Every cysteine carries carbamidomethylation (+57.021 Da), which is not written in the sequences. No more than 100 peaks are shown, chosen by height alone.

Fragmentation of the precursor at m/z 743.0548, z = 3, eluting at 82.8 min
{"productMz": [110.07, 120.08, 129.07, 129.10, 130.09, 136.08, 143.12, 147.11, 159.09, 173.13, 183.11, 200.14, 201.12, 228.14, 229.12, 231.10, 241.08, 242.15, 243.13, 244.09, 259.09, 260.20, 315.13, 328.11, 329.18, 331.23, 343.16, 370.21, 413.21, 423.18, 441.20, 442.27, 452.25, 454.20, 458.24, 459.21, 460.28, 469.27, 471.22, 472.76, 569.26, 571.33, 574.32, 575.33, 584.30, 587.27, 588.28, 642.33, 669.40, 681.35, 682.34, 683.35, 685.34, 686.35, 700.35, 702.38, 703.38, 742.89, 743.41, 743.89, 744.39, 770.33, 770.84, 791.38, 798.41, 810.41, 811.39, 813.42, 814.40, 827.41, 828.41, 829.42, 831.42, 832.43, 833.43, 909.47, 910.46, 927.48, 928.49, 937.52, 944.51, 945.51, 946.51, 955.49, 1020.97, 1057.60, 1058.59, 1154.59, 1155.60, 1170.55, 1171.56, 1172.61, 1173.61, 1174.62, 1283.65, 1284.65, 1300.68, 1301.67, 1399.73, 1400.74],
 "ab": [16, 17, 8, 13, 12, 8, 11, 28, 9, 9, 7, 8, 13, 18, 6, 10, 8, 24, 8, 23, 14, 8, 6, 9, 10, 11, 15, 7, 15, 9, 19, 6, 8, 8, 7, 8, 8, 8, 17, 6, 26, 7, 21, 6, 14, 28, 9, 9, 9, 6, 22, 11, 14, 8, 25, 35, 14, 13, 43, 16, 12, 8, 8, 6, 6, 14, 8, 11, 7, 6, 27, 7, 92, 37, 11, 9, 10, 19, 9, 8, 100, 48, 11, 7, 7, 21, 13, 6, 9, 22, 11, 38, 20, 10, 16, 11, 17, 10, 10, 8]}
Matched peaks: y1 (147.11), y2 (260.20), y3 (331.23), y4 (460.28), y5 (574.32), y6 (702.38), y7 (831.42), y8 (944.51), y8^2 (472.76), y9 (1057.60), y10 (1172.61), y11 (1300.68), y12 (1399.73), b2 (259.09), b4 (459.21), b5 (587.27), b6 (700.35), b7 (828.41), b8 (927.48), b10 (1170.55), b11 (1283.65), y1-18 (129.10), y1-17 (130.09), y4-18 (442.27), y7-18 (813.42), y7-17 (814.40), y10-18 (1154.59), y10-17 (1155.60), y11-17^2 (642.33), b2-18 (241.08), b3-18 (328.11), b4-18 (441.20), b5-18 (569.26), b6-18 (682.34), b7-18 (810.41), b7-17 (811.39), b8-18 (909.47), b8-17 (910.46), a2 (231.10), internal SL-28 (173.13), internal SL-18 (183.11), internal QV-28 (200.14), internal SL (201.12), internal QV (228.14), internal DI (229.12), internal LQ (242.15), internal LE (243.13), internal QD (244.09), internal NEA (315.13), internal SLQ (329.18), internal VQD (343.16), internal QIQ (370.21), internal QVQD (471.22), b5 iso1 (588.28), b6-18 iso1 (683.35), y6 iso1 (703.38), y7 iso1 (832.43), y7 iso2 (833.43), y8 iso1 (945.51), y8 iso2 (946.51), y9 iso1 (1058.59), b10 iso1 (1171.56), y10 iso1 (1173.61), y10 iso2 (1174.62), b11 iso1 (1284.65), y11 iso1 (1301.67), y12 iso1 (1400.74)
Candidate: EESLQIQVQDILEQNEALK, 99%
Molecular formula: C95H159N25O36; Error: +2.1 ppm; Matched intensity: 77%; Cleavages seen: 16 of 18; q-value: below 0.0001; Precursor neutral mass: 2226.143 Da; Order taken from the database: S3-L4

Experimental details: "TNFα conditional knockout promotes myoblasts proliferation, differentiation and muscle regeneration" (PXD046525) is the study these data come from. The sample was sourced from Mus musculus. The sample: material: primary myoblasts; genotype: floxed control (Tnf flox); time: 2 days differentiation; extract: nuclear protein fraction. Enzymatic digestion was performed using trypsin. Fragmentation by HCD; spectra measured on Orbitrap Exploris 480.